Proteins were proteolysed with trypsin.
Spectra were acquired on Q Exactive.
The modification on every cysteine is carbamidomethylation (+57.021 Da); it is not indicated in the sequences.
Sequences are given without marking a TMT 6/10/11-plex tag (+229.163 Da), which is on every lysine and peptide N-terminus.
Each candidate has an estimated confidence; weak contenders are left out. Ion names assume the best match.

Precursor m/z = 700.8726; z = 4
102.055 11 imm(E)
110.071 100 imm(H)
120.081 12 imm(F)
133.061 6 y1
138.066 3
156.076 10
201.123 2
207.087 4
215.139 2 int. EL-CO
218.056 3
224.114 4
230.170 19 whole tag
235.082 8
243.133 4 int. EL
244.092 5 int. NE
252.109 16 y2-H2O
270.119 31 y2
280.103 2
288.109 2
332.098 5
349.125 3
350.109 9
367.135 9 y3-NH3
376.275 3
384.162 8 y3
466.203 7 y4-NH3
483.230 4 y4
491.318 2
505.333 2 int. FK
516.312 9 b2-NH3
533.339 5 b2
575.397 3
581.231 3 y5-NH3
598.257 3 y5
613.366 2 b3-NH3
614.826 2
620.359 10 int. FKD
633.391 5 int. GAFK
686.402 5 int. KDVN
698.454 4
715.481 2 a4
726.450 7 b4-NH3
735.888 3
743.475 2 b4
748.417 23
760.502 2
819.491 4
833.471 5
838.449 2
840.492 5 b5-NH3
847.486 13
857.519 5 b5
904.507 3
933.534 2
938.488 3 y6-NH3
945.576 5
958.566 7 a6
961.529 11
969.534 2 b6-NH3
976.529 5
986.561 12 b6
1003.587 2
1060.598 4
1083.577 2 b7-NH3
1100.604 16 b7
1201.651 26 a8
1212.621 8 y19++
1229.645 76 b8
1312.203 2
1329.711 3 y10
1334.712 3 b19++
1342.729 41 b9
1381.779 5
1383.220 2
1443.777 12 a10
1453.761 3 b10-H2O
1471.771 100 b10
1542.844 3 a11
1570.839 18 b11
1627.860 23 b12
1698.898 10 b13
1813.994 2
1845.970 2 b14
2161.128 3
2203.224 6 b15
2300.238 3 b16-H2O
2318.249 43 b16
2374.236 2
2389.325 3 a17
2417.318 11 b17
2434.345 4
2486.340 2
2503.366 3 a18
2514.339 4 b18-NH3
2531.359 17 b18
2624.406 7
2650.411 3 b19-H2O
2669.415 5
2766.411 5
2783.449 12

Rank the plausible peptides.
FRPINENELEVGAFKDVNHN (0.99)

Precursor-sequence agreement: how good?
Taking 700.8750 as the calculated m/z, the error equals -3.5 ppm.

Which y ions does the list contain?
y1, y2, y3, y4, y5, y10 and y19.